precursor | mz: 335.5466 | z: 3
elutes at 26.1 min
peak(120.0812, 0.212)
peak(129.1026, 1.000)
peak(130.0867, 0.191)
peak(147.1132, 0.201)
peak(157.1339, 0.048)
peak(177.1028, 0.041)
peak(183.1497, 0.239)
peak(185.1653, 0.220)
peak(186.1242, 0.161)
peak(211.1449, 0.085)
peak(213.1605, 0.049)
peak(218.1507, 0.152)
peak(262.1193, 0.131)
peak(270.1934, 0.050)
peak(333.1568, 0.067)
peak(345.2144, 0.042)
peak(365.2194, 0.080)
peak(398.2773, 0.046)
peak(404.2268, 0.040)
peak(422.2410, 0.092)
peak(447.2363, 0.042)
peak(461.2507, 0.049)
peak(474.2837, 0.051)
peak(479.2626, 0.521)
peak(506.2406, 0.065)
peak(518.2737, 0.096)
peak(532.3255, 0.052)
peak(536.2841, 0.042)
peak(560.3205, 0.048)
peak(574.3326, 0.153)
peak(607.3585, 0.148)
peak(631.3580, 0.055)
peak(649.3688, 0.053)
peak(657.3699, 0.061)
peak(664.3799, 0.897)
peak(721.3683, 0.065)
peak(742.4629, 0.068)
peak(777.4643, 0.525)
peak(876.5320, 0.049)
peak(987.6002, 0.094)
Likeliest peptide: KVLGKGGFAK (confidence 99%)
PTMs: none | Molecular formula: C47H81N13O11 | Precursor mass error: +0.1 ppm | Intensity explained: 77% | From protein: Serine/threonine-protein kinase PLK2 (PLK2, Q9NYY3) | Location: 86-95
Peak labels: 120.0812 (Imm-F), 129.1026 (y1-H2O), 130.0867 (y1-NH3), 147.1132 (y1), 185.1653 (internal VL-CO), 186.1242 (internal GK), 211.1449 (b2-NH3), 213.1605 (internal VL), 218.1507 (y2), 262.1193 (internal GGF), 333.1568 (internal GGFA), 365.2194 (y3), 398.2773 (b4), 422.2410 (y4), 479.2626 (y5), 607.3585 (y6), 664.3799 (y7), 777.4643 (y8), 876.5320 (y9)

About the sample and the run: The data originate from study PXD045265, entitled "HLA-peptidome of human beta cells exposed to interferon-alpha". The sample material stems from Homo sapiens. Immunopeptidomics of the human ECN90 beta-cell line, resting or exposed to interferon-alpha, to see how the cytokine changes the HLA class I peptide repertoire. Only interferon-alpha-treated runs are present in this subset, with biological replicates split into odd and even HPLC fractions. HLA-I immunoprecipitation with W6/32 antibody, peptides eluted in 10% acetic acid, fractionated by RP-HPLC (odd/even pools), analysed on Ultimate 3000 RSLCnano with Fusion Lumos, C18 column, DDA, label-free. Sample details: strain: ECN90 beta-cell line; material: pancreatic beta cells; treatment: interferon-alpha; fraction: even HPLC fractions pool. The workflow contained no protease digestion step.